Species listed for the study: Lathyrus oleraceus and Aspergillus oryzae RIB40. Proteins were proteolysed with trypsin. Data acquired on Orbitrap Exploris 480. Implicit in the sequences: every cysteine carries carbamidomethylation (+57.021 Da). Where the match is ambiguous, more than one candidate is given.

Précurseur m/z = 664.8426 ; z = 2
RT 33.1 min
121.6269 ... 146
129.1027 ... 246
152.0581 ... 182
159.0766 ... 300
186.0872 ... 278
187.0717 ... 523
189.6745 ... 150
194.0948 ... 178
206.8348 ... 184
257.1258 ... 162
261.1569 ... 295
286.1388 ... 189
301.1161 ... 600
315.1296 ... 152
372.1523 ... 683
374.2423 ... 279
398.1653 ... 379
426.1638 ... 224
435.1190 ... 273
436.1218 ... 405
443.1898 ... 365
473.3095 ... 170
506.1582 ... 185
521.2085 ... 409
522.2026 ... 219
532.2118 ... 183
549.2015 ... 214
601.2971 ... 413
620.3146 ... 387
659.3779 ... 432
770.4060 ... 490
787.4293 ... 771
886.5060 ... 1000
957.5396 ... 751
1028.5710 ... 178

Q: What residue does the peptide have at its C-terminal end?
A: That is lysine (K).

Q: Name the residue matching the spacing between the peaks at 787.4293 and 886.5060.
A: The peaks are 99.0767 apart, matching valine (V) with residue mass 99.0684.

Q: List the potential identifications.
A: DANAAVQGEVLNK
How sure: 99%

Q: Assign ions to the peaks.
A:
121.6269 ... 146 ?
129.1027 ... 246 y1-H2O
152.0581 ... 182 ?
159.0766 ... 300 a2
186.0872 ... 278 internal AN
187.0717 ... 523 b2
189.6745 ... 150 ?
194.0948 ... 178 ?
206.8348 ... 184 ?
257.1258 ... 162 internal ANA
261.1569 ... 295 y2
286.1388 ... 189 internal GEV
301.1161 ... 600 b3
315.1296 ... 152 internal QGE
372.1523 ... 683 b4
374.2423 ... 279 y3
398.1653 ... 379 ?
426.1638 ... 224 b5-NH3
435.1190 ... 273 ?
436.1218 ... 405 ?
443.1898 ... 365 b5
473.3095 ... 170 y4
506.1582 ... 185 ?
521.2085 ... 409 ?
522.2026 ... 219 ?
532.2118 ... 183 ?
549.2015 ... 214 ?
601.2971 ... 413 ?
620.3146 ... 387 ?
659.3779 ... 432 y6
770.4060 ... 490 y7-NH3
787.4293 ... 771 y7
886.5060 ... 1000 y8
957.5396 ... 751 y9
1028.5710 ... 178 y10

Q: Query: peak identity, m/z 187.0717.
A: m/z 187.0717, ion b2, the first 2 residues (DA), charge 1+.